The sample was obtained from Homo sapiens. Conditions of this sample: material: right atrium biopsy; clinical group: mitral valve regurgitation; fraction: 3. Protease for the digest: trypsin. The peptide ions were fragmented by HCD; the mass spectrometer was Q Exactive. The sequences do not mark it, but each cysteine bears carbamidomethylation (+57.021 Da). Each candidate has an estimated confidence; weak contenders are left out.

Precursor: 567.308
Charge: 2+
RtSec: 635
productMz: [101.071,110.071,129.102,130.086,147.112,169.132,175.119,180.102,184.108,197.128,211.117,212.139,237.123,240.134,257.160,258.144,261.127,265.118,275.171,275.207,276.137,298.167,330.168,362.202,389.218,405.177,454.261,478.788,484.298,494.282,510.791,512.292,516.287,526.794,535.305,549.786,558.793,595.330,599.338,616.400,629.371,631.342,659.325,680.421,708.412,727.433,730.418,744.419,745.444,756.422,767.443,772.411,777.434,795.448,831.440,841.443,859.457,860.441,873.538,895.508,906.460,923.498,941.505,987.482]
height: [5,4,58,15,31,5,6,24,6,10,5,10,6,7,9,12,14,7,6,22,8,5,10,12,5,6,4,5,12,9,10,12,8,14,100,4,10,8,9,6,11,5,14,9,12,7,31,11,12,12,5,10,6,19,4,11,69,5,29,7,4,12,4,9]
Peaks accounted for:
y1 +K	147.112
y2 +Q	275.171
y3 +S	362.202
y8	906.460
b5	512.292
b6 +M[Oxidation]	659.325
b6++	330.168
b7 +L	772.411
y1-H2O	129.102
y1-NH3	130.086
y2-H2O	257.160
y2-NH3	258.144
y7-H2O	831.440
b2-NH3	211.117
b5-H2O	494.282
b6-CH4SO	595.330
b7-CH4SO	708.412
b8-CH4SO	795.448
b9-CH4SO	923.498
a5	484.298
a7	744.419
precursor-CH4SO++	535.305
precursor-NH3++	558.793
Imm-Q	101.071
Sequences that fit: {"ARGNIM[Oxidation]LSQK": "very strong"}
PTMs: oxidation on M6; Calculated mass: 1132.6023 Da; Share of listed intensity explained: 48%; Bond coverage: 6 of 9; Taxon: Homo sapiens; Measured neutral mass: 1132.601 Da; Order taken from the database: A1-R2, G3-I5
Probably co-isolated: LM[Oxidation]KEILDKK (2+), giving b2 261.127, y2 275.207, b3 389.218, y5 616.400, b5 631.342, y6 745.444, b7 859.457, y7 873.538